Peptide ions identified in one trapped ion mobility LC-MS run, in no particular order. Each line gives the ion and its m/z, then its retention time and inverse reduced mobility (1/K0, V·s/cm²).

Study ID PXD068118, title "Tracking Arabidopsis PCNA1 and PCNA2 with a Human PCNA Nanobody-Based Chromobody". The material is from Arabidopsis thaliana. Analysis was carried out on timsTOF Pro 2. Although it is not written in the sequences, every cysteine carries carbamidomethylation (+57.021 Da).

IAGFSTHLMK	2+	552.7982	32.7	0.910
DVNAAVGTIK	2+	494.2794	21.8	0.835
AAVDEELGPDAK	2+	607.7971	19.0	0.870
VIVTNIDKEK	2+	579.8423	16.6	0.932
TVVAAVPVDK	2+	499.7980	24.6	0.809
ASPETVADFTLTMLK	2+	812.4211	73.7	1.052
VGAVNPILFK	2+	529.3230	49.8	0.847
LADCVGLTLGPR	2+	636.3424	44.8	0.910
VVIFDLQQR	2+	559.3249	50.1	0.871
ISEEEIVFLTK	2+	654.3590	56.6	0.933
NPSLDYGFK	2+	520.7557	31.9	0.840
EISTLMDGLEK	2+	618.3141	47.9	0.903
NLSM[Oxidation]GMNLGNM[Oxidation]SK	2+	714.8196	22.7	0.984
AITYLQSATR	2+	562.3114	26.0	0.858
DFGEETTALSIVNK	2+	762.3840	51.1	1.002
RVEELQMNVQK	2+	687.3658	19.8	0.966
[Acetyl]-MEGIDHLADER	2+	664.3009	44.4	0.942
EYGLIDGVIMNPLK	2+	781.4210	71.4	1.033
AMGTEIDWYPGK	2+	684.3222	47.0	0.960
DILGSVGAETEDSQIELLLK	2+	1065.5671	75.0	1.200
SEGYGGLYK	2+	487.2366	19.0	0.812